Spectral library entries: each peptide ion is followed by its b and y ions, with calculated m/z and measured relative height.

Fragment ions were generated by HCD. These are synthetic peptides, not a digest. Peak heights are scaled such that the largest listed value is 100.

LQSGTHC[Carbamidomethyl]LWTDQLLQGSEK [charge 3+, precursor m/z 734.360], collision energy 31
147.113 15 y1
242.150 67 b2
276.155 7 y2
329.182 6 b3
331.179 1 y6++
363.187 13 y3
392.674 5 b7++
420.209 67 y4
449.216 4 b8++
451.751 2 y8++
542.256 8 b9++
548.267 51 y5
592.779 8 b10++
624.310 7 b6
650.293 11 b11++
661.352 100 y6
714.322 12 b12++
770.864 5 b13++
774.436 53 y7
784.341 17 b7
827.406 2 b14++
857.914 10 y14++
897.425 32 b8
902.494 24 y8
936.949 2 y16++
963.462 3 b17++
980.465 32 y17++
1017.521 34 y9
1027.984 7 b18++
1083.504 16 b9
1118.569 44 y10
1184.552 3 b10
1299.579 14 b11
1304.648 20 y11
1417.732 6 y12
1427.637 4 b12
1540.721 4 b13
1577.763 7 y13

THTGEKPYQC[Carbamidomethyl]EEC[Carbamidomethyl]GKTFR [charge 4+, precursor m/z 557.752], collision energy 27
175.119 2 y1
239.114 44 b2
276.169 1 y4++
304.679 1 y5++
340.162 5 b3
376.190 1 b7++
384.695 8 y6++
423.235 5 y3
449.216 3 y7++
457.722 1 b8++
513.737 1 y8++
521.751 1 b9++
525.562 7 y12+++
526.226 7 b5
551.330 1 y4
568.261 5 y13+++
593.753 7 y9++
608.352 4 y5
630.282 17 y15+++
654.321 1 b6
657.782 7 y10++
663.965 100 y16+++
666.288 3 b11++
685.296 1 b17+++
709.651 1 y17+++
730.809 2 b12++
739.314 5 y11++
768.382 3 y6
787.840 17 y12++
810.825 1 b13++
851.887 2 y13++

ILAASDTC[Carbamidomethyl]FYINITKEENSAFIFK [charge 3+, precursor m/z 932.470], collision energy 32
147.113 19 y1
227.175 100 b2
294.181 39 y2
298.213 44 b3
313.189 6 y5++
407.265 18 y3
554.334 14 y4
625.371 6 y5
657.340 7 y11++
770.904 8 y13++
826.446 11 y7
827.446 9 y14++
908.978 8 y15++
955.488 12 y8
982.512 7 y16++
1062.527 14 y17++
1084.531 13 y9
1113.051 10 y18++
1170.564 9 y19++
1212.626 15 y10
1214.080 15 y20++
1249.599 10 y21++
1285.118 20 y22++
1313.674 28 y11
1426.758 8 y12
1540.801 18 y13
1653.885 12 y14
1816.948 9 y15

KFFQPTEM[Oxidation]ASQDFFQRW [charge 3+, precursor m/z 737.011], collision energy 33
205.097 19 y1
276.171 16 b2
318.666 4 y4++
361.198 66 y2
375.203 6 b6++
392.200 4 y5++
423.239 16 b3
439.724 7 b7++
489.257 100 y3
513.242 15 b8++
513.743 11 y7++
548.760 8 b9++
551.298 51 b4
557.259 2 y8++
592.276 8 b10++
592.778 5 y9++
636.325 93 y4
648.350 3 b5
713.819 4 b12++
749.398 11 b6
783.394 80 y5
829.867 9 y13++
878.441 30 b7
898.421 86 y6
1002.967 2 b16++
1025.476 11 b8
1026.479 51 y7
1096.513 17 b9
1113.511 30 y8
1183.545 5 b10
1184.548 16 y9